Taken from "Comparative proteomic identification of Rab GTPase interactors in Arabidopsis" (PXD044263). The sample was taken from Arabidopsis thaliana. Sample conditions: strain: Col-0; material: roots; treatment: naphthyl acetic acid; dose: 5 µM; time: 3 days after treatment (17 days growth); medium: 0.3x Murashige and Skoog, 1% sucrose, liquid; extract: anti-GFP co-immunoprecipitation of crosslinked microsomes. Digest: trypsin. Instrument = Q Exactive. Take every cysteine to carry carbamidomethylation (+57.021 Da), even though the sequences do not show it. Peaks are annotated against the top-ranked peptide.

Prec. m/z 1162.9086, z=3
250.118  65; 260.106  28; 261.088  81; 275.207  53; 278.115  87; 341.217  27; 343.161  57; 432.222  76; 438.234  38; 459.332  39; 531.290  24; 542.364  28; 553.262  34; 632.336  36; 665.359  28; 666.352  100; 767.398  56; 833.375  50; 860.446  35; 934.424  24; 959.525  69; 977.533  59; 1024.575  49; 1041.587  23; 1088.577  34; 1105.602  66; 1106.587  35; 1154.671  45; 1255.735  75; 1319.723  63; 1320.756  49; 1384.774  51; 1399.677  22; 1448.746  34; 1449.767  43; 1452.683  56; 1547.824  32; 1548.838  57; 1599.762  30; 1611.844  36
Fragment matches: internal MQ at 260.106 | y2 at 275.207 | b3 at 341.217 | internal LDN at 343.161 | b4-H2O at 438.234 | y4 at 459.332 | y5-CH4SO at 542.364 | b5-NH3 at 553.262 | b6-H2O at 665.359 | b6-NH3 at 666.352 | b7-NH3 at 767.398 | y8-H2O at 959.525 | y8 at 977.533 | y9-CH4SO at 1041.587 | y9-NH3 at 1088.577 | y9 at 1105.602 | y10-CH4SO at 1154.671 | y11 at 1319.723 | y12-CH4SO at 1384.774 | y12 at 1448.746 | y13-CH4SO at 1547.824 | y13-CH4SO isotope at 1548.838 | b14-NH3 at 1599.762 | y13 at 1611.844
Proposed peptide: QVLDNLTMEKSDLEMQYETLQEELM[Oxidation]ALKK
Reliability: 0.90
Close rivals: -
Share of listed intensity explained: 57%; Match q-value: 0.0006; Source protein: Keratin, type I cytoskeletal 9 (KRT9, P35527); Position in protein: 262-290; Taxon: Homo sapiens; Order not fixed by the main ion series: Q1-L3, D4-Q16, T19-L20, E22-M25, A26-L27